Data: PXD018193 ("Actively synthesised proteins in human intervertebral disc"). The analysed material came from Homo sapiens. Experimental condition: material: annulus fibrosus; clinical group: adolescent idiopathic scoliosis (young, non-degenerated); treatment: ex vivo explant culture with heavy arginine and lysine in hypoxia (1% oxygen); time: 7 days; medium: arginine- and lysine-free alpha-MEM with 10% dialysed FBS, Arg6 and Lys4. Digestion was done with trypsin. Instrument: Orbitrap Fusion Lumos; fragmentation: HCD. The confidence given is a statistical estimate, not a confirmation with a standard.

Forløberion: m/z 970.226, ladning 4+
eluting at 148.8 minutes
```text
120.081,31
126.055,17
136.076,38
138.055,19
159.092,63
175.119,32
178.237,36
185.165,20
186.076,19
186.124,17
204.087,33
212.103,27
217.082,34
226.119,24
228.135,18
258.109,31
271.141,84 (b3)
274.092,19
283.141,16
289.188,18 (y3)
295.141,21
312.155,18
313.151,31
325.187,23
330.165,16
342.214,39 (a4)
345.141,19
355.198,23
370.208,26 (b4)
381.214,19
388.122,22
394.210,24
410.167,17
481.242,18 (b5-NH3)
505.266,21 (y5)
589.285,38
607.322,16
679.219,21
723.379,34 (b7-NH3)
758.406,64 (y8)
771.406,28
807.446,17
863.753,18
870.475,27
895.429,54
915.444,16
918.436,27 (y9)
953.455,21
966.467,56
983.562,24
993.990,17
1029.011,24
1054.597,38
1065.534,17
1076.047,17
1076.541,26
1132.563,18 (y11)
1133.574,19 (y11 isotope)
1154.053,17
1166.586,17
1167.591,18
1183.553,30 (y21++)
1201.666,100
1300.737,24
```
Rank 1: VGNVQELSELSEQVLETLHDAMH[Carbamidomethyl]ETLC[Carbamidomethyl]PGVTDAAK
Conf.: unlikely, 15%
Other candidates: VGNVQELSELSEQVLETLH[Carbamidomethyl]DAMHETLC[Carbamidomethyl]PGVTDAAK [unlikely, 15%]; something else [likely, 70%]
The fragments leave the site open.
Precursor neutral mass: 3876.875 Da